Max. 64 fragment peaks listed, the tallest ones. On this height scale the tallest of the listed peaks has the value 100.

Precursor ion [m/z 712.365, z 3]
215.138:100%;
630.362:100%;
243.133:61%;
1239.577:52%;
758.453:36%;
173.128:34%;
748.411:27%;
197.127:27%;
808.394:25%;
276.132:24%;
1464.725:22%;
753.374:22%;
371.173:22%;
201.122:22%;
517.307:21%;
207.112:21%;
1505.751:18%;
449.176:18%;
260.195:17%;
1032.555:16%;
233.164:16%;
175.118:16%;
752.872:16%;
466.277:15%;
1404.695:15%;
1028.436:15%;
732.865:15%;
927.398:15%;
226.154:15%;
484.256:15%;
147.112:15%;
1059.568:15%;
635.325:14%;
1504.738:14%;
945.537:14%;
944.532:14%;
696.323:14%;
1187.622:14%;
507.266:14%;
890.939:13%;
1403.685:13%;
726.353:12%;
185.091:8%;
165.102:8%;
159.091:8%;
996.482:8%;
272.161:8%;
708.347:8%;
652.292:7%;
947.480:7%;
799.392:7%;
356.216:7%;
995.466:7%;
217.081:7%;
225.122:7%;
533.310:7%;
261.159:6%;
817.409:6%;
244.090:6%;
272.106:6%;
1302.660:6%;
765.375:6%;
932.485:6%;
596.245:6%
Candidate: ELLFQTTDENWKPC[Propionamide]VIK - 75%
Fragment ions:
147.112,y1
159.091,immonium W
215.138,a2
217.081,internal-TD
225.122,b2-H2O
226.154,internal-KP
233.164,internal-LF-CO
243.133,b2
244.090,internal-EN
260.195,y2
261.159,internal-LF
272.106,internal-PC[Propionamide]
276.132,internal-FQ
356.216,b3
371.173,internal-PC[Propionamide]V
484.256,internal-PC[Propionamide]VI
533.310,y4
630.362,y5
752.872,y12++
753.374,y12++ 13C
758.453,y6
808.394,y13-NH3++
944.532,y7
945.537,y7 13C
1187.622,y9
1302.660,y10
1403.685,y11
1404.695,y11 13C
1504.738,y12
1505.751,y12 13C

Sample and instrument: The sample originates from Mytilus edulis. Sample details: material: digestive gland mitochondria; extract: phosphoprotein enrichment; treatment: hypoxia-reoxygenation (10 min anoxia, 15 min reoxygenation). Digestion enzyme: trypsin. The instrument was Q Exactive.